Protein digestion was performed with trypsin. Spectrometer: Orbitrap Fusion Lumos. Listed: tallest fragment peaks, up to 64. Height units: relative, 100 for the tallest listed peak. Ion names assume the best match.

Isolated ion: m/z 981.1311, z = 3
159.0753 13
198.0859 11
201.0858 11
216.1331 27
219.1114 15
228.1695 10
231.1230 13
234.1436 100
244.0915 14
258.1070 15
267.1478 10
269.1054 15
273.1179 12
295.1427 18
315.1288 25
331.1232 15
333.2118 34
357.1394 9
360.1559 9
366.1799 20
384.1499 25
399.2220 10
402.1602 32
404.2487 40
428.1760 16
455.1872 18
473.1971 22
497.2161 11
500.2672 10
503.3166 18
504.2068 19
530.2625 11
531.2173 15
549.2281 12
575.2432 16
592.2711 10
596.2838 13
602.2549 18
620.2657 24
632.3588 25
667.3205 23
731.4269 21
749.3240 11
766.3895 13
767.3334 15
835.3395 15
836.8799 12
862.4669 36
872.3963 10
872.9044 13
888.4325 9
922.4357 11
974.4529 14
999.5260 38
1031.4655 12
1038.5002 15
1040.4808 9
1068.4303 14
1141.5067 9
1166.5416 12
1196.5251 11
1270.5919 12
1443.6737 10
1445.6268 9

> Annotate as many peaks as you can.
b2 = 159.0753; b3-H2O = 198.0859; internal EA = 201.0858; y2-H2O = 216.1331; internal AF = 219.1114; internal VK = 228.1695; y2 = 234.1436; internal GGE = 244.0915; internal GEA = 258.1070; internal FF-CO = 267.1478; internal HM = 269.1054; b4 = 273.1179; internal FF = 295.1427; internal GGEA = 315.1288; internal SGGE = 331.1232; y3 = 333.2118; internal MVE = 360.1559; internal AFF = 366.1799; b5-H2O = 384.1499; internal VEVA = 399.2220; b5 = 402.1602; y4 = 404.2487; b6-H2O = 455.1872; b6 = 473.1971; internal HMVE = 497.2161; y9^2 = 500.2672; y5 = 503.3166; a7 = 592.2711; b7-H2O = 602.2549; b7 = 620.2657; y6 = 632.3588; y7 = 731.4269; b8-H2O = 749.3240; b8 = 767.3334; y8 = 862.4669; y17^2 = 888.4325; y19^2 = 974.4529; y9 = 999.5260; b21-H2O^2 = 1031.4655; y20^2 = 1038.5002; b12 = 1166.5416

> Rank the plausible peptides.
ASGGEAFFVKGDSSSASDNKHMVEVAVSK
ID confidence: high

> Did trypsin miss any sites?
2 missed: after K10 and K20.

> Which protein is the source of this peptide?
Short-chain dehydrogenase/reductase SDR (Fjoh_0075, A5FNW1), residues 52 to 80.